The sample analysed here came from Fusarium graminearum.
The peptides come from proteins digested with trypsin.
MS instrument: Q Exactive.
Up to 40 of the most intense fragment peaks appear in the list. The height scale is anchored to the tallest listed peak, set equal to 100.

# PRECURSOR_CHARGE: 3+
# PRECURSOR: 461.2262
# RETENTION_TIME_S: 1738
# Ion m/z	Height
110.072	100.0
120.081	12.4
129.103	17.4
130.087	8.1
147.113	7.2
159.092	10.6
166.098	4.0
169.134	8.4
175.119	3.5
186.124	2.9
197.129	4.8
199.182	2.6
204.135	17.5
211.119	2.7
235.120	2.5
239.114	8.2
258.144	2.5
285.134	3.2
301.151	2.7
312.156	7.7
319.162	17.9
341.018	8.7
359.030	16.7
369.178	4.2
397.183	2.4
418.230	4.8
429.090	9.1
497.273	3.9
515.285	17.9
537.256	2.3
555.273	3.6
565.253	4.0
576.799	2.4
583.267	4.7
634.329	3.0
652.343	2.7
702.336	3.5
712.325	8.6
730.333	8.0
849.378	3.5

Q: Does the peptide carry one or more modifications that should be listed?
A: Yes, list deamidation on N10.

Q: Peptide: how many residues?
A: Residues: 12.

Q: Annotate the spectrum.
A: 147.113: y1 +K | 204.135: y2 +G | 319.162: y3 +N[Deamidated] | 418.230: y4 +V | 515.285: y5 +P | 258.144: y5(2+) | 652.343: y6 +H | 239.114: b2 +HT | 397.183: b4 +SA | 583.267: b5 +W | 730.333: b6 +F | 129.103: y1-18 | 130.087: y1-17 | 186.124: y2-18 | 301.151: y3-18 | 565.253: b5-18 | 712.325: b6-18 | 849.378: b7-18 | 211.119: a2 | 555.273: a5 | 702.336: a6 | 169.134: int(PV-28) | 197.129: int(PV) | 235.120: int(HP) | 285.134: int(FH) | 312.156: int(PVN[Deamidated]) | 369.178: int(PVN[Deamidated]G) | 110.072: imm. H | 120.081: imm. F | 159.092: imm. W

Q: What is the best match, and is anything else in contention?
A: HTSAWFHPVN[Deamidated]GK (prob. 0.99)

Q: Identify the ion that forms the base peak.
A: The signal at m/z 110.072 is annotated imm. H: the immonium ion of histidine.

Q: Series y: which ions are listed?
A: y1, y2, y3, y4, y5 and y6.

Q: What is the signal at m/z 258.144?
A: You are looking at y5(2+) at m/z 258.144, which corresponds to the last 5 residues (PVNGK), charge 2+.

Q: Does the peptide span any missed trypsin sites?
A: The peptide contains none.